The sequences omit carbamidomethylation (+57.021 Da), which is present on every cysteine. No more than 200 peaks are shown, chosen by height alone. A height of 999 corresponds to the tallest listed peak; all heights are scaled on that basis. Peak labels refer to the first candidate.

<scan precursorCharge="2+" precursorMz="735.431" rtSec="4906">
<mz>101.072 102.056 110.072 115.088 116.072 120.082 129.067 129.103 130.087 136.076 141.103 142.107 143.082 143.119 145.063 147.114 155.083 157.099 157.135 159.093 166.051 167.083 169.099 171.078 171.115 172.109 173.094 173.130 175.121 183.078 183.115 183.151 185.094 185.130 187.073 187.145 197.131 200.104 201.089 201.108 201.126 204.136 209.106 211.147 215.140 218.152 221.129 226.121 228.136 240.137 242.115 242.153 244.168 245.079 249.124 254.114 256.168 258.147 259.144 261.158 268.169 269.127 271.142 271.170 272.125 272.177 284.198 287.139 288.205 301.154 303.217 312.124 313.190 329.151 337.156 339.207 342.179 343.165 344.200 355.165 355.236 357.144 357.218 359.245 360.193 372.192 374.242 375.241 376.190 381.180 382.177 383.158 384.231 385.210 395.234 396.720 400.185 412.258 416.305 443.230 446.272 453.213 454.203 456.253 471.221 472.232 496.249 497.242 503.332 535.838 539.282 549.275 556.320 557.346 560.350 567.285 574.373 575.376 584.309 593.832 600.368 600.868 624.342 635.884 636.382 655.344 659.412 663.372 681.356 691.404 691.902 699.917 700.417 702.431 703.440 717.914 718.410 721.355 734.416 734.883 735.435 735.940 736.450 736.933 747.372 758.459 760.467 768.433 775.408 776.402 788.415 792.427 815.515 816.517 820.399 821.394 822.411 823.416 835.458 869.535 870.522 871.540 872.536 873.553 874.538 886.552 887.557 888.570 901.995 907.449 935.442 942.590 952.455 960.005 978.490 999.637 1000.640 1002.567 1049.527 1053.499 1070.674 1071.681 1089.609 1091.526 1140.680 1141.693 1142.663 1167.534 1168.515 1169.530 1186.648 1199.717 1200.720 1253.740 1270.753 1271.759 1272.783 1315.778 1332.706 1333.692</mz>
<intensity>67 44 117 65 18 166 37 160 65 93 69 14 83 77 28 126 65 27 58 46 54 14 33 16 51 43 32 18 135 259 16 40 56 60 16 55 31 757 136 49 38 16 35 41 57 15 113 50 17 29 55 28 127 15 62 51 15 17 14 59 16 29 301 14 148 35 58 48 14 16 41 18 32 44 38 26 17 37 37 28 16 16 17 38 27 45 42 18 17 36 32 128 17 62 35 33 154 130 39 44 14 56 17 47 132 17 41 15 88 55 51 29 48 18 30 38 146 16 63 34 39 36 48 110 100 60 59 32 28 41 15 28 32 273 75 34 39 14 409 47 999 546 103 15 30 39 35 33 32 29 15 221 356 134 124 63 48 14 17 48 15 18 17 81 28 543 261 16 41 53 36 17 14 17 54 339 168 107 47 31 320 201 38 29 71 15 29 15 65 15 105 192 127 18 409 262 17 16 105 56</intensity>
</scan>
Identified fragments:
Q immonium 101.07
E immonium 102.06
y1-H2O 129.10
y1-NH3 130.09
y1 147.11
int(AL-CO) 157.14
a2 172.11
int(AE-CO) 173.09
int(SL-CO) 173.13
b2-NH3 183.08
int(SL-H2O) 183.12
int(AL) 185.13
b2 200.10
int(AE) 201.09
b2 M+1 201.11
int(SL) 201.13
int(LQ) 242.15
b3-NH3 254.11
int(ALA) 256.17
int(QAS-H2O) 269.13
b3 271.14
int(AEA) 272.13
int(QAS) 287.14
y2 303.22
int(ALQ) 313.19
int(QAE) 329.15
a4 372.19
b4-H2O 382.18
b4-NH3 383.16
int(AEAL) 385.21
b4 400.19
y3 416.31
a5 443.23
b5-H2O 453.21
b5 471.22
y4 503.33
y10²⁺ 535.84
y5-NH3 557.35
b6-NH3 567.29
y5 574.37
y5 M+1 575.38
b6 584.31
y11²⁺ 600.37
y11²⁺ M+1 600.87
y12²⁺ 635.88
y12²⁺ M+1 636.38
b7 655.34
y13-NH3²⁺ 691.40
y13-NH3²⁺ M+1 691.90
y13²⁺ 699.92
y13²⁺ M+1 700.42
y6 702.43
y6 M+1 703.44
parent²⁺ 735.44
parent²⁺ M+1 735.94
b8 768.43
y7 815.52
y7 M+1 816.52
y8 886.55
y8 M+1 887.56
y9 999.64
y9 M+1 1000.64
y10 1070.67
y10 M+1 1071.68
y11 1199.72
y11 M+1 1200.72
y12-NH3 1253.74
y12 1270.75
y12 M+1 1271.76
First choice: AQAEALALQASLRK
Confidence in the match: 0.99
Close rivals: none close
Formula: C63H112N20O20
Matched intensity: 61%
Protein match: Transforming acidic coiled-coil-containing protein 3 (TACC3, Q9Y6A5)
Position in protein: 789-802
Order taken from the database: none

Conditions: Sample: Homo sapiens. Experimental condition: material: cell line; strain: IOSE397. enzyme=trypsin. Acquired with HCD fragmentation.